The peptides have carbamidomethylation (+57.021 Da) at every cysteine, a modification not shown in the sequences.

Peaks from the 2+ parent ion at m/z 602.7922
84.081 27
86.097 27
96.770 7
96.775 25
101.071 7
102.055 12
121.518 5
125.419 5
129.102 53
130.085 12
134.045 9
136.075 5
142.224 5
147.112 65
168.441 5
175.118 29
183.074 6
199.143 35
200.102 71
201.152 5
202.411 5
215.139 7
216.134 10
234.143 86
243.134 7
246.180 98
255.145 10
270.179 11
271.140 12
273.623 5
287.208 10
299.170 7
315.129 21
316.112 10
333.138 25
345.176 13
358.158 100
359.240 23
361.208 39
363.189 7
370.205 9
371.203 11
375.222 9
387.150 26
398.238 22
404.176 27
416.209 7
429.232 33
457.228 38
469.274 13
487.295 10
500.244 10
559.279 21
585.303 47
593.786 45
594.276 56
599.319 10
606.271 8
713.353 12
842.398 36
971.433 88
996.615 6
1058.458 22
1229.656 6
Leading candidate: RVDEVNEESK - 99%
Chemical formula: C48H81N15O21
Precursor mass error: -2.7 ppm
Matched intensity: 38%
Cleavages seen: 7 of 9
Neutral mass: 1203.570 Da
Annotated peaks: 147.11: y1, 234.14: y2, 363.19: y3, 606.27: y5, 371.20: b3, 500.24: b4, 599.32: b5, 713.35: b6, 842.40: b7, 971.43: b8, 129.10: y1-H2O, 130.09: y1-NH3, 216.13: y2-H2O, 345.18: y3-H2O, 593.79: precursor-H2O++, 594.28: precursor-NH3++, 84.08: imm. K-NH3, 102.06: imm. E

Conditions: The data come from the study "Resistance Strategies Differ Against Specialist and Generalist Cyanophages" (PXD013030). Sample details: organism: Synechococcus; treatment: cyanophage infection. Protease for the digest: trypsin. Data were collected with HCD fragmentation on Q Exactive.